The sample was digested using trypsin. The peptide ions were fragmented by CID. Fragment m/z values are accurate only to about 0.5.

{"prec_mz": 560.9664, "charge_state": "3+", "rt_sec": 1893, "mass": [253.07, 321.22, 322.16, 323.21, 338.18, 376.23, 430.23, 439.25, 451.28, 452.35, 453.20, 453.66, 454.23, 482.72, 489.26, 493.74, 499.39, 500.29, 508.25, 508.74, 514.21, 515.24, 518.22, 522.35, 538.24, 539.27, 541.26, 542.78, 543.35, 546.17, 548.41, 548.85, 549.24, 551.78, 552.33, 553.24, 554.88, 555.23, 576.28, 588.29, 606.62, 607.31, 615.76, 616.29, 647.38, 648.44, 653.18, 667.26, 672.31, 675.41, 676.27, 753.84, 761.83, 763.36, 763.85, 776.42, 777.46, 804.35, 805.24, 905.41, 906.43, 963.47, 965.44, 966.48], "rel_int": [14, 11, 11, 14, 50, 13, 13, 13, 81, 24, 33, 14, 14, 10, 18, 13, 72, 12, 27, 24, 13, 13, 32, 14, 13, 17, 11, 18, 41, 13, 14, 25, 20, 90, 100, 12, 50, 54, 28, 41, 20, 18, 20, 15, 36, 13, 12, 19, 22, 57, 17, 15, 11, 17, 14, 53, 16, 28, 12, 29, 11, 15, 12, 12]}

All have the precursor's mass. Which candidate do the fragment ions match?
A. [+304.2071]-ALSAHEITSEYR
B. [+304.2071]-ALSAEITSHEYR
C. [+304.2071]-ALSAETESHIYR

Candidate C: [+304.2071]-ALSAETESHIYR.

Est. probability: 99%
Annotated peaks: 338.18 (y2 +YR); 451.28 (y3 +I); 588.29 (y4 +H); 675.41 (y5 +S); 804.35 (y6 +E); 905.41 (y7 +T); 453.20 (y7++); 518.22 (y8++ +E); 376.23 (b1 +[+304.2071]-A); 489.26 (b2 +L); 576.28 (b3 +S); 647.38 (b4 +A); 776.42 (b5 +E); 439.25 (b6++ +T); 615.76 (b9++ +ESH); 672.31 (b10++ +I); 753.84 (b11++ +Y); 555.23 (parent-H2O+++); 452.35 (y3 13C); 648.44 (b4 13C); 676.27 (y5 13C); 777.46 (b5 13C); 805.24 (y6 13C); 906.43 (y7 13C)